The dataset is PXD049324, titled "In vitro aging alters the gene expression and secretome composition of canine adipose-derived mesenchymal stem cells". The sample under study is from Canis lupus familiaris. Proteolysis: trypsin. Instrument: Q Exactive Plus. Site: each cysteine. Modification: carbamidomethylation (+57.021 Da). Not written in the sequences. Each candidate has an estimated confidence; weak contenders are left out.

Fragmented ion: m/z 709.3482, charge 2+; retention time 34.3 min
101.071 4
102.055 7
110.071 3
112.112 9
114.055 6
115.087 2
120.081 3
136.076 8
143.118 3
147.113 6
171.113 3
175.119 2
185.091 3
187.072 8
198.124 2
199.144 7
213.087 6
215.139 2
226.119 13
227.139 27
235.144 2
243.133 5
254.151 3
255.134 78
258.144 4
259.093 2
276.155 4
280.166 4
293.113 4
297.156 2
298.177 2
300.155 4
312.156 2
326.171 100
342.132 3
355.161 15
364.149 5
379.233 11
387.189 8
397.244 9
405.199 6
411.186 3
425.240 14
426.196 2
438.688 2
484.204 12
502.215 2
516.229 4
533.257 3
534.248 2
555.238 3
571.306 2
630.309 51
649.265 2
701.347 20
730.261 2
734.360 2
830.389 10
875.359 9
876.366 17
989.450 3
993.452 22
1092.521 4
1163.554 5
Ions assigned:
147.113 → y1 +K
276.155 → y2 +E
405.199 → y3 +E
533.257 → y4 +Q
630.309 → y5 +P
701.347 → y6 +A
830.389 → y7 +E
993.452 → y8 +Y
1092.521 → y9 +V
1163.554 → y10 +A
255.134 → b2 +(+26.02)-ID
326.171 → b3 +A
425.240 → b4 +V
258.144 → y2-H2O
387.189 → y3-H2O
516.229 → y4-NH3
112.112 → a1
227.139 → a2
298.177 → a3
397.244 → a4
143.118 → int AV-CO
171.113 → int AV
187.072 → int DA
198.124 → int PQ-CO
226.119 → int PQ
259.093 → int EE
293.113 → int YE
297.156 → int APQ
355.161 → int PQE
364.149 → int YEA
426.196 → int EAPQ
484.204 → int PQEE
101.071 → Q immonium
102.055 → E immonium
136.076 → Y immonium
Leading candidate: (+26.02)-IDAVYEAPQEEK
Probability: 90%
Competing matches: none
Theoretical neutral mass: 1416.6773 Da | Intensity explained: 80% | Backbone bonds with an ion: 10 of 11 | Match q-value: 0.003 | Observed mass: 1416.682 Da